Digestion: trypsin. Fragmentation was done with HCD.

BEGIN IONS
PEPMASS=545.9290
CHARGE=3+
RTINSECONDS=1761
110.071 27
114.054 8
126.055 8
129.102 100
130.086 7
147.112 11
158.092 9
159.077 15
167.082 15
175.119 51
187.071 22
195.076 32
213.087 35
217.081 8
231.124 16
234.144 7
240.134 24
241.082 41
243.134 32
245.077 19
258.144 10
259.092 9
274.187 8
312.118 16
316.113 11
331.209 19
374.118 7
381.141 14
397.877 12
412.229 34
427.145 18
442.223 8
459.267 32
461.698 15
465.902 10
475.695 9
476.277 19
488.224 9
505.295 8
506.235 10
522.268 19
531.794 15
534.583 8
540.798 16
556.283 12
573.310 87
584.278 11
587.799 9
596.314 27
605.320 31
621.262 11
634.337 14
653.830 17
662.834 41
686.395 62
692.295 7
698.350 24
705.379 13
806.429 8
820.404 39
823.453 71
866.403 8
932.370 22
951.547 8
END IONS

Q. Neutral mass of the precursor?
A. 1634.765 Da [(m/z − 1.00728) × 3].

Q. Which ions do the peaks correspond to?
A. 110.071: immonium H, 158.092: y1-NH3, 159.077: int(AD-CO), 175.119: y1, 187.071: int(AD), 213.087: a2, 217.081: int(DE-CO), 240.134: int(EK-H2O), 241.082: b2, 245.077: int(DE), 258.144: int(EK), 259.092: int(EE), 274.187: y2, 312.118: b3, 316.113: int(EAD), 331.209: y3, 374.118: int(DEE), 412.229: y7++, 427.145: b4, 442.223: y11+++, 459.267: y4, 465.902: y12+++, 475.695: b8++, 476.277: y8++, 531.794: y9-H2O++, 540.798: y9++, 556.283: y5-NH3, 573.310: y5, 596.314: y10-H2O++, 605.320: y10++, 653.830: y11-H2O++, 662.834: y11++, 686.395: y6, 698.350: y12++, 806.429: y7-NH3, 823.453: y7, 932.370: b8-H2O, 951.547: y8

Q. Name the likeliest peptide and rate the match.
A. (-17.03)-QEADEEKHLNQGVR
Reliability: secure